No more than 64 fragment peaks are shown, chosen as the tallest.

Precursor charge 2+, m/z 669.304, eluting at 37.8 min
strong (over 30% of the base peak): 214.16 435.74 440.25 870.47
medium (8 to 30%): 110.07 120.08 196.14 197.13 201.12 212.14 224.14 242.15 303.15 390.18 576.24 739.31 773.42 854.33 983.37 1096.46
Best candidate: QLLEDYGESHF - 0.99
Matched intensity: 48%; Backbone bonds with an ion: 7 of 10; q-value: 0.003; Protein's organism: Homo sapiens; Observed mass: 1336.593 Da; Residues whose order the peaks leave open: Q1-L2, G7-E8, H10-F11
Labelled peaks: Imm-H at 110.07, Imm-F at 120.08, a2 at 214.16, b2-H2O at 224.14, b2 at 242.15, y2 at 303.15, y3 at 390.18, y5 at 576.24, y6 at 739.31, y7 at 854.33, y8 at 983.37, y9 at 1096.46

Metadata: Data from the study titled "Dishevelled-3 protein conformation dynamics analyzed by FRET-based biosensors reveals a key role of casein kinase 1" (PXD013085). Sample organism: Homo sapiens. Cleavage enzyme: trypsin. Fragment ions were generated by HCD.